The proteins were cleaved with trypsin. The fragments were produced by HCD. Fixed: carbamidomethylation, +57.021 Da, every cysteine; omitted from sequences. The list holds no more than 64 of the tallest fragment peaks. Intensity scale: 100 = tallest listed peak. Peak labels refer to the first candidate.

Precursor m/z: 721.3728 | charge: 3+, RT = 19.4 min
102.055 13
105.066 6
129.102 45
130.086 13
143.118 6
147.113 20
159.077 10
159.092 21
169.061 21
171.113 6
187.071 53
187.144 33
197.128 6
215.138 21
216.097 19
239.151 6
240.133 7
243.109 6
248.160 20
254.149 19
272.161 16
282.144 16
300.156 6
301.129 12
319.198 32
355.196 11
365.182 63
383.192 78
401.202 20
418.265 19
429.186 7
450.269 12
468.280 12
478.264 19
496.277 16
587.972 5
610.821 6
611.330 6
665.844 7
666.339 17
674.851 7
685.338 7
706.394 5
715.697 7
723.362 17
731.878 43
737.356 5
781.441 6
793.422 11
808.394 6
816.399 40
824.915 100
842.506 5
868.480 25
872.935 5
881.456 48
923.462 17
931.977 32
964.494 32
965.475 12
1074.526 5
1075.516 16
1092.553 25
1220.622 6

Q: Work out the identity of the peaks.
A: y1 (147.113) | y2 (248.160) | y3 (319.198) | y4 (418.265) | y6 (706.394) | y7 (793.422) | y9 (964.494) | y10 (1092.553) | y11 (1220.622) | y11^2 (610.821) | y12^2 (674.851) | y13^2 (731.878) | y14^2 (824.915) | y15^2 (881.456) | y16^2 (931.977) | b2 (187.071) | b3 (300.156) | b4 (401.202) | b12^2 (685.338) | b15^2 (872.935) | y1-18 (129.102) | y1-17 (130.086) | y10-18 (1074.526) | y10-17 (1075.516) | y12-18^2 (665.844) | y12-17^2 (666.339) | y13-17^2 (723.362) | y14-17^2 (816.399) | y16-17^2 (923.462) | b2-18 (169.061) | b3-18 (282.144) | b4-18 (383.192) | b5-18 (496.277) | a1 (102.055) | a2 (159.077) | a3 (272.161) | parent-17^3 (715.697) | GL-28 internal (143.118) | GL internal (171.113) | LT-28 internal (187.144) | LT-18 internal (197.128) | LT internal (215.138) | NQ internal (243.109) | WN internal (301.129) | WNQ internal (429.186) | Imm-W (159.092)

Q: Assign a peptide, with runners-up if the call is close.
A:
- EGLTIWNQKQGNSCKVATK, almost certain

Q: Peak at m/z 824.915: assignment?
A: The signal at m/z 824.915 is annotated y14^2: the last 14 residues (WNQKQGNSCKVATK), charge 2+.

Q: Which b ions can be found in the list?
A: b2, b3, b4, b12 and b15.